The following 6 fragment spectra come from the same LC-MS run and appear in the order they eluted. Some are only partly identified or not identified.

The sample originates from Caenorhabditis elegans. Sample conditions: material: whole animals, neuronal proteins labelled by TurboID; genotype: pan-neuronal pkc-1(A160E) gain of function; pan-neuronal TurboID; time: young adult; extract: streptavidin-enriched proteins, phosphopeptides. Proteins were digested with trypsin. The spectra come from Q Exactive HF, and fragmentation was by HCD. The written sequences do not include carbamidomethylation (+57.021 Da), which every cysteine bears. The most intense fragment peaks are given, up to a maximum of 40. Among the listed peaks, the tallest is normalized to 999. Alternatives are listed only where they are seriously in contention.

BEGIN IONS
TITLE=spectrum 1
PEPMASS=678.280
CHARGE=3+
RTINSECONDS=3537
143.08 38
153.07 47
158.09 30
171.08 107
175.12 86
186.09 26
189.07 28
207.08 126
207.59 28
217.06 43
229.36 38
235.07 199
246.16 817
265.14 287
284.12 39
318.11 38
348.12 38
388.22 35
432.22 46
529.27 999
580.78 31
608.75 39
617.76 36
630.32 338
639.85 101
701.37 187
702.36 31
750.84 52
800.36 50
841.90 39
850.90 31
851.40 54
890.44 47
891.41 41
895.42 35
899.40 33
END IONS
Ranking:
  M[Oxidation]STVDREDS[Phospho]TNATPADAR | moderate
  M[Oxidation]STVDREDST[Phospho]NATPADAR | very low
The fragments leave the site open.
Species: Caenorhabditis elegans
Fragment annotation (top candidate): 529.27 = y5, 246.16 = y2, 630.32 = y6, 265.14 = y5^2, 235.07 = b2, 207.08 = a2, 171.08 = b2-CH4SO, 175.12 = y1, 851.40 = y16-H3PO4^2 13C, 750.84 = y14-H3PO4^2, 432.22 = y4, 217.06 = b2-H2O, 284.12 = int. PAD, 318.11 = b3-H2O, 617.76 = b11-H3PO4^2, 850.90 = y16-H3PO4^2, 158.09 = y1-NH3, 186.09 = int. NA

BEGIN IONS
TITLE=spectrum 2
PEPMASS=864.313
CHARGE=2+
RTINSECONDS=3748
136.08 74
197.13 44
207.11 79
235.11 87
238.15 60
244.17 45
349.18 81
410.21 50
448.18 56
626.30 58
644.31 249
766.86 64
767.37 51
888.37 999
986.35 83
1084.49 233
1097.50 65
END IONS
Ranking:
  YASGS[Phospho]PVPS[Phospho]EEDSSR | low
  YAS[Phospho]GSPVPS[Phospho]EEDSSR | very low
  YASGS[Phospho]PVPSEEDS[Phospho]SR | very low
The fragments leave the site open.
Fragment annotation (top candidate): 888.37 = y8-H3PO4, 644.31 = b7-H3PO4, 1084.49 = y10-H3PO4, 235.11 = b2, 986.35 = y8, 349.18 = y3, 207.11 = a2, 136.08 = immonium Y, 448.18 = b5-H3PO4, 197.13 = int. PV

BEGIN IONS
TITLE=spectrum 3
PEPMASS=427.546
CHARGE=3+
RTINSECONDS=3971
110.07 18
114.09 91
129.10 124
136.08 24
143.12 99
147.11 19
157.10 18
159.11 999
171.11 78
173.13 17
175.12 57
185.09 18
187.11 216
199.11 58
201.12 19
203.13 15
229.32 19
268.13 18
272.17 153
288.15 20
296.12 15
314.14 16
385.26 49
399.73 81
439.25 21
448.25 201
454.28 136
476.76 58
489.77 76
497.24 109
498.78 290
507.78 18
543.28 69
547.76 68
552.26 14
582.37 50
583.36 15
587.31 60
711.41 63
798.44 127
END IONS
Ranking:
  SVTPSEKS[Phospho]LPR | very high
Matched intensity: 79% | Bonds covered: 5 of 10 | Species: Caenorhabditis elegans | Residues whose order the peaks leave open: S1-V2, P4-S8
Fragment annotation: 159.11 = a2, 498.78 = y9-H3PO4^2, 187.11 = b2, 448.25 = y8-H3PO4^2, 272.17 = y2, 454.28 = y4-H3PO4, 798.44 = y7-H3PO4, 497.24 = y8^2, 399.73 = y7-H3PO4^2, 171.11 = int. TP-CO, 547.76 = y9^2, 711.41 = y6-H3PO4, 199.11 = int. TP, 175.12 = y1, 582.37 = y5-H3PO4, 385.26 = y3, 288.15 = b3, 201.12 = int. VT, 185.09 = int. PS, 157.10 = int. PS-CO, 173.13 = int. VT-CO, 314.14 = int. PSE, 296.12 = int. PSE-H2O

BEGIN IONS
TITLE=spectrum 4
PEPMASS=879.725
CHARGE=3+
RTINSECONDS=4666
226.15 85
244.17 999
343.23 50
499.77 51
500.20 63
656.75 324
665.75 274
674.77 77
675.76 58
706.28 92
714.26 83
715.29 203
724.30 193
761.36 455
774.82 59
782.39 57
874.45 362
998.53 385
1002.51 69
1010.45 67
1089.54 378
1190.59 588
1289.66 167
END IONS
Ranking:
  KRS[Phospho]M[Oxidation]DEESSTTVTSQISDESVPK | very low
  KRSM[Oxidation]DEES[Phospho]STTVTSQISDESVPK | very low
  KRSM[Oxidation]DEESS[Phospho]TTVTSQISDESVPK | very low
  KRSM[Oxidation]DEESST[Phospho]TVTSQISDESVPK | very low
The fragments leave the site open.
Species: Caenorhabditis elegans
Fragment annotation (top candidate): 244.17 = y2, 1190.59 = y11, 761.36 = y7, 1089.54 = y10, 874.45 = y8, 665.75 = b11-H2O^2, 715.29 = b12-H2O^2, 724.30 = b12^2, 1289.66 = y12, 226.15 = y2-H2O, 714.26 = b5, 674.77 = b11^2, 1002.51 = y9, 774.82 = b13^2, 343.23 = y3

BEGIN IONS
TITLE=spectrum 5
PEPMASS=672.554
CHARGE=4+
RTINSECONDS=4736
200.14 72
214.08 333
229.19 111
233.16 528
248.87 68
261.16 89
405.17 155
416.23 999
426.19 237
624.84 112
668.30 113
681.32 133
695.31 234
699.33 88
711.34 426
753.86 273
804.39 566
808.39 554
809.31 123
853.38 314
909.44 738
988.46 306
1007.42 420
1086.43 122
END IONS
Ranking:
  SSGGGDGTIHIPSADAKEPTPES[Phospho]PGSR | low
Fragment annotation: 416.23 = y4, 909.44 = y9-H3PO4, 804.39 = y16-H3PO4^2, 711.34 = y7-H3PO4, 1007.42 = y9, 214.08 = b3-H2O, 853.38 = y16^2, 988.46 = b21^2, 426.19 = b10-H2O^2, 405.17 = y7^2, 809.31 = y7, 668.30 = y12^2, 200.14 = int. AK

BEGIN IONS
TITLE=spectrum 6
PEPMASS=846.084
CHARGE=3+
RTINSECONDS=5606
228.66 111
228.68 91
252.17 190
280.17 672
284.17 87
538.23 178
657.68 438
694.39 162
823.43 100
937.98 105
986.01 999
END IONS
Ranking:
  TSS[Phospho]PLPPTSVTTVEHVEPAEIHK | low
  TS[Phospho]SPLPPTSVTTVEHVEPAEIHK | very low
  T[Phospho]SSPLPPTSVTTVEHVEPAEIHK | very low
The fragments leave the site open.
Fragment annotation (top candidate): 986.01 = y18^2, 694.39 = y6, 823.43 = y7, 284.17 = y2